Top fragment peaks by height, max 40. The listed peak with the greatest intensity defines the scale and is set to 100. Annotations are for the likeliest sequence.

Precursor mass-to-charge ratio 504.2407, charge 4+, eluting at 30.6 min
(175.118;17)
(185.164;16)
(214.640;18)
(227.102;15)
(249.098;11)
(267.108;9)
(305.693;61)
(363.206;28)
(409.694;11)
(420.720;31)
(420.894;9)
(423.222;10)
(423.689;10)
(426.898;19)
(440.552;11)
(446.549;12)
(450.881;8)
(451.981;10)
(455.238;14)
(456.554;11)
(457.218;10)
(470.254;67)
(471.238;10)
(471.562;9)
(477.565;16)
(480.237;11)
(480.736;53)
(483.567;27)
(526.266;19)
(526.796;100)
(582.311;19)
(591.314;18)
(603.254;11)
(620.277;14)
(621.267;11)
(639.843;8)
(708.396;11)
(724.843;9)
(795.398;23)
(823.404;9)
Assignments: {"y1": 175.118, "y3^2": 214.640, "b2": 267.108, "y5-98^2": 305.693, "y6-98^2": 363.206, "y7-98^2": 420.720, "y8-98^2": 470.254, "y9-98^2": 526.796, "y10-98^2": 591.314, "y11-98^2": 639.843, "b2-18": 249.098, "b5-18": 620.277, "b5-17": 621.267, "b7-18^2": 423.689, "b8-18^2": 480.237, "int. PE": 227.102}
Candidates, best first:
* EHKENPELVDDLS[+79.9663]PRR, near certain
PTMs: phosphorylation on S13
Calculated mass: 2012.9317 Da
Precursor error: +1.0 ppm
Bond coverage: 3 of 15
Organism: Mus musculus
Measured neutral mass: 2012.934 Da
Stretches of unproven order: E1-H2, K3-S13, P14-R15

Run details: The sample was obtained from Mus musculus. Sample conditions: strain: C57; material: sensorimotor cortex homogenate; treatment: alpha-synuclein preformed fibrils; time: 3 months post-injection; extract: phosphopeptide enrichment (PolyMAC). The protease here was trypsin. Instrument: Orbitrap Fusion Lumos, HCD.